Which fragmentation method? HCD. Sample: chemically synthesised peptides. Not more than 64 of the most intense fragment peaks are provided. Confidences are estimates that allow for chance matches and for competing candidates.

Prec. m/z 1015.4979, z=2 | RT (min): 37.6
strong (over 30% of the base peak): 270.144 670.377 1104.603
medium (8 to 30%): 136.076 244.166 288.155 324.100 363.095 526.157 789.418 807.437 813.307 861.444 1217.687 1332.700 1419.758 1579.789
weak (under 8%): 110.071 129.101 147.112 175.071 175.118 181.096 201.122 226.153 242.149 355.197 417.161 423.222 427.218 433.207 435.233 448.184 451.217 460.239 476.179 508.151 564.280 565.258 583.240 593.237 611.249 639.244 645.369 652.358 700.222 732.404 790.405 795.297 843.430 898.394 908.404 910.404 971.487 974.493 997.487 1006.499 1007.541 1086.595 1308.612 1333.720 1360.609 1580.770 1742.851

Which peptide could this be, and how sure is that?
SSLYC[Carbamidomethyl]SDIPSIHPISEPK (prob. 99%)

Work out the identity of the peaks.
110.071: imm. H; 129.101: y1-H2O; 136.076: imm. Y; 147.112: y1; 175.071: b2; 201.122: internal-SL; 226.153: y2-H2O; 244.166: y2; 270.144: b3-H2O; 288.155: b3; 324.100: internal-YC[Carbamidomethyl]; 355.197: y3-H2O; 363.095: internal-C[Carbamidomethyl]SD; 423.222: a4; 427.218: internal-PISE; 433.207: b4-H2O; 435.233: internal-PSIH; 451.217: b4; 460.239: y4; 476.179: internal-C[Carbamidomethyl]SDI; 526.157: internal-YC[Carbamidomethyl]SD; 593.237: b5-H2O; 611.249: b5; 645.369: internal-PSIHPI; 652.358: y6-H2O; 670.377: y6; 789.418: y7-H2O; 790.405: y14++; 795.297: b7-H2O; 807.437: y7; 813.307: b7; 1006.499: precursor-H2O++; 1007.541: y9; 1086.595: y10-H2O; 1104.603: y10; 1217.687: y11; 1332.700: y12; 1360.609: b12; 1419.758: y13; 1579.789: y14; 1742.851: y15

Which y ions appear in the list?
y1, y2, y4, y6, y7, y9, y10, y11, y12, y13, y14 and y15.

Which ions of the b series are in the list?
b2, b3, b4, b5, b7 and b12.

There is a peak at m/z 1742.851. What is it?
m/z: 1742.851 | Ion: y15 | Description: the last 15 residues (YCSDIPSIHPISEPK), charge 1+

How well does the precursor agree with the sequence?
The deviation from the calculated m/z of 1015.4986 is -0.7 ppm.